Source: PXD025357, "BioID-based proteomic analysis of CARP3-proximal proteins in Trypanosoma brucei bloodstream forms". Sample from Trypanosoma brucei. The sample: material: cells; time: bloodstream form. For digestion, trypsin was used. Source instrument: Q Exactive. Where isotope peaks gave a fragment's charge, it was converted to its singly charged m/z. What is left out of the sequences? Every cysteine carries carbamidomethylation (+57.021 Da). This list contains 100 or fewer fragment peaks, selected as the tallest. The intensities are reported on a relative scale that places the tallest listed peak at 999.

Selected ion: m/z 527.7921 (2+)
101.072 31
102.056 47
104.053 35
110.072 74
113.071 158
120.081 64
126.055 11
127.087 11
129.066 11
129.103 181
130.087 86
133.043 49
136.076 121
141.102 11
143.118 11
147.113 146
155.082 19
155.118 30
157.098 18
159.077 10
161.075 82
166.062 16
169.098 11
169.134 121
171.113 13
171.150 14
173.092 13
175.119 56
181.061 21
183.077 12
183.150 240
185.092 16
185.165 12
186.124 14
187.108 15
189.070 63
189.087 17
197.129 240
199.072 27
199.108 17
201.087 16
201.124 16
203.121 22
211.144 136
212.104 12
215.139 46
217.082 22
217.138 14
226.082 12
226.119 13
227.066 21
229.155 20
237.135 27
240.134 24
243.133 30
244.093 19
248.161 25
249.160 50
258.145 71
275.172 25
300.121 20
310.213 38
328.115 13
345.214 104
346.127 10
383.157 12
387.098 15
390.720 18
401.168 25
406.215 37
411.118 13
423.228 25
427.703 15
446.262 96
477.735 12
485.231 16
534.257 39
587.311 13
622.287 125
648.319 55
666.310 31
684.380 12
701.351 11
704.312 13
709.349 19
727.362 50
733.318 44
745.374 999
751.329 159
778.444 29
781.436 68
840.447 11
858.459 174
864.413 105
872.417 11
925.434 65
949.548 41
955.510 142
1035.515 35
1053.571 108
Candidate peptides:
1. VPLPSDTPTK, high
PTMs: none; Explained intensity: 54%; Backbone bonds with an ion: 8 of 9; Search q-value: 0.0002; Protein match: Nuclear movement protein, putative (Tb06.4M18.380, Q584U3); Protein's organism: Trypanosoma brucei; Order not fixed by the main ion series: S5-D6
What each peak is:
129.10	y(1)-H2O
130.09	y(1)-NH3
147.11	y(1)
157.10	internal PS-CO
169.13	a(2)
171.11	internal TP-CO
183.15	internal PL-CO
185.09	internal PS
189.09	internal DT-CO
197.13	b(2)
199.07	internal DT-H2O
199.11	internal TP
211.14	internal PL
217.08	internal DT
248.16	y(2)
300.12	internal PSD
310.21	b(3)
345.21	y(3)
401.17	internal PSDT
446.26	y(4)
648.32	y(6)
727.36	y(7)-H2O
745.37	y(7)
840.45	y(8)-H2O
858.46	y(8)
955.51	y(9)